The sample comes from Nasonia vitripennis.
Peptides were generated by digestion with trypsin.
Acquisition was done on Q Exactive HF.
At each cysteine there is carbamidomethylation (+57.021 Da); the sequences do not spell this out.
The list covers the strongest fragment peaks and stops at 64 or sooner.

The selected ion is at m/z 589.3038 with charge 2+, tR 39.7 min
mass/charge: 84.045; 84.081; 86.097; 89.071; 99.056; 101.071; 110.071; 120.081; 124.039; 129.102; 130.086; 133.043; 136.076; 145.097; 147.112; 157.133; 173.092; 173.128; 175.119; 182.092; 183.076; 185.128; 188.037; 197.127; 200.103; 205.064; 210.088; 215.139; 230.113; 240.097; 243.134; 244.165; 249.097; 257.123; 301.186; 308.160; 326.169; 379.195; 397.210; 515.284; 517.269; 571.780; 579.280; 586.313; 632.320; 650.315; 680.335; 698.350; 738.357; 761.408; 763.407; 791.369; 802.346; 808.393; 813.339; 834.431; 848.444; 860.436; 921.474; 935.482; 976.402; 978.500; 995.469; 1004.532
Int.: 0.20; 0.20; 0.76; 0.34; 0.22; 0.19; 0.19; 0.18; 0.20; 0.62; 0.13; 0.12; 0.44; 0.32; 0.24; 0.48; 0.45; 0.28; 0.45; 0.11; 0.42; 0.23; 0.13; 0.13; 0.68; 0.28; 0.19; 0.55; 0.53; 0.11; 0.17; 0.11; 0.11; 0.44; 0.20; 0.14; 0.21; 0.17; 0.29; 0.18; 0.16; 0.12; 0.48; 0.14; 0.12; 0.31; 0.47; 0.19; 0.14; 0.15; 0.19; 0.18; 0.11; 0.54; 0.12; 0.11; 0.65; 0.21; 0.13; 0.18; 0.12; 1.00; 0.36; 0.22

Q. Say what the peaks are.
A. y1 +R = 175.119 | y4 +NLD = 517.269 | y5 +Y = 680.335 | y6 +Q = 808.393 | y7 +L = 921.474 | y8 +G = 978.500 | b2 +AQ = 200.103 | b3 +G = 257.123 | y6-NH3 = 791.369 | b2-H2O = 182.092 | b2-NH3 = 183.076 | b3-NH3 = 240.097 | imm(Q-NH3) = 84.045 | imm(L/I) = 86.097 | imm(Q) = 101.071 | imm(Y) = 136.076

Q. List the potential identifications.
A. {"AQGLQYNLDR": "very high"}
Probably co-isolated: TAGVSTTDLVGR/2 at m/z 588.81, with b2 = 173.092 | b3 = 230.113 | y7 = 761.408 | y8 = 848.444 | y10 = 1004.532